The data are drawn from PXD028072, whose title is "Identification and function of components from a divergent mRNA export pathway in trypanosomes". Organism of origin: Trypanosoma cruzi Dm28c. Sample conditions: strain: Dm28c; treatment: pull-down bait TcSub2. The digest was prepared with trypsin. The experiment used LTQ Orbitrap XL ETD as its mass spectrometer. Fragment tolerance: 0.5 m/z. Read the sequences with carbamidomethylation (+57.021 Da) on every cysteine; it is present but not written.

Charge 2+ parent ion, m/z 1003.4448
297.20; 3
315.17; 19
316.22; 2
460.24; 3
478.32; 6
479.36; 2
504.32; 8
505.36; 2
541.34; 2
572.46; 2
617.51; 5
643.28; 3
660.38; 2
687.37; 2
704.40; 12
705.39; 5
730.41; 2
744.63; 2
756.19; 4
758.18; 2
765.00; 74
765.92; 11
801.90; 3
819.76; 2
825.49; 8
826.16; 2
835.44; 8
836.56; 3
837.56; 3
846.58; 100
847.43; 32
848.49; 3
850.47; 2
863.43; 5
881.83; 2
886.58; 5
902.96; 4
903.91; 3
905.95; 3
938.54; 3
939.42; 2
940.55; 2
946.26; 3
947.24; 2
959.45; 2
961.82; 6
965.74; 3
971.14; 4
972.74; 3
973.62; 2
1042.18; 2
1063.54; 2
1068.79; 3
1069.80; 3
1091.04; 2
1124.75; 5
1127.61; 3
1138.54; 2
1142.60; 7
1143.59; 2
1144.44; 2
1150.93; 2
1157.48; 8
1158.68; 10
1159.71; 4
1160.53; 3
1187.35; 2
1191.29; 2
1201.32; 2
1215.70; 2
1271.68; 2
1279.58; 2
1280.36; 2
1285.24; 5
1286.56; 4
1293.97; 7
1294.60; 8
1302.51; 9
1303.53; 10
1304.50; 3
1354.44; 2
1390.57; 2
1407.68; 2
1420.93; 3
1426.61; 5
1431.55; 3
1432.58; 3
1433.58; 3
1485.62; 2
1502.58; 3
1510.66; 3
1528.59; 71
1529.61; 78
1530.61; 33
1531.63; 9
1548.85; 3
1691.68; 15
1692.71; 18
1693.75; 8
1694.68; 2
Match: NSIYPECCFMSLTLDR
Match confidence: 99%
Could also be: none close
Mods: only the fixed ones
Molecular formula: C85H132N22O28S3
Precursor error: +0.3 ppm
Cleavages seen: 7 of 15
Source protein: RRM domain-containing protein (TCDM_04393, V5BL51)
Position in protein: 152-167
Measured neutral mass: 2004.875 Da
Order not fixed by the main ion series: N1-S2, E6-C7, C8-F9, M10-L12, T13-R16
Explained peaks: y4 = 504.32 | y7 = 835.44 | y9 = 1142.60 | y11 = 1431.55 | y12 = 1528.59 | y12^2 = 765.00 | y13 = 1691.68 | y13^2 = 846.58 | y14^2 = 902.96 | b3 = 315.17 | b4 = 478.32 | b12 = 1502.58 | y12-H2O = 1510.66 | b3-H2O = 297.20 | b4-H2O = 460.24 | b12-NH3 = 1485.62 | y6 or b6 = 704.40 | b10 or y10 = 1302.51 | b4 M+1 = 479.36 | y4 M+1 = 505.36 | y7 M+1 = 836.56 | y9 M+1 = 1143.59 | y12 M+1 = 1529.61 | y13 M+1 = 1692.71